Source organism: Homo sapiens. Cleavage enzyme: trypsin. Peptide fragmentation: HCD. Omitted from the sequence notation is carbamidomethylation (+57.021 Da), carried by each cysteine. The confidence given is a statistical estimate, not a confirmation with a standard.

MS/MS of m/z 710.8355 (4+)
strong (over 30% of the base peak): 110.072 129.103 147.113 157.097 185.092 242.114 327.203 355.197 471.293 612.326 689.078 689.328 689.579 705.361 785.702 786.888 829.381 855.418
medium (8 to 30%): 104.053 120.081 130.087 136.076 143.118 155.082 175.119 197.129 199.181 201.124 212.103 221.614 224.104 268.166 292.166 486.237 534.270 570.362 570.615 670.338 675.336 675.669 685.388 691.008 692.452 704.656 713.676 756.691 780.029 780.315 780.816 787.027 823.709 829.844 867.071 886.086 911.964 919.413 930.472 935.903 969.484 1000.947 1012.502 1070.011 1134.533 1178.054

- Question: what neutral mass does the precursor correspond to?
  With 1.00728 as the proton mass, (m/z − 1.00728) × 4 = 2839.313 Da.

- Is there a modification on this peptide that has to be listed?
  Negative.

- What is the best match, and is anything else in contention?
  SPGLMSEDSNLHYADIQVCSRPHAR - 99%

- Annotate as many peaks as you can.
  104.053 imm(M), 110.072 imm(H), 136.076 imm(Y), 155.082 int PG, 157.097 a2, 175.119 y1, 185.092 b2, 224.104 b3-18, 242.114 b3, 268.166 int PGL, 327.203 a4, 355.197 b4, 486.237 b5, 570.615 y14(3+), 612.326 y10(2+), 675.336 y17(3+), 675.669 y17(3+)+i, 689.078 y24(4+), 689.328 y24(4+)+i, 689.579 y24(4+)+2i, 705.361 y12(2+), 713.676 y18(3+), 756.691 y19(3+), 785.702 y20(3+), 786.888 y13(2+), 829.381 y21(3+), 855.418 y14(2+), 867.071 y22(3+), 886.086 y23(3+), 911.964 y15(2+), 1012.502 y17(2+), 1070.011 y18(2+), 1134.533 y19(2+), 1178.054 y20(2+)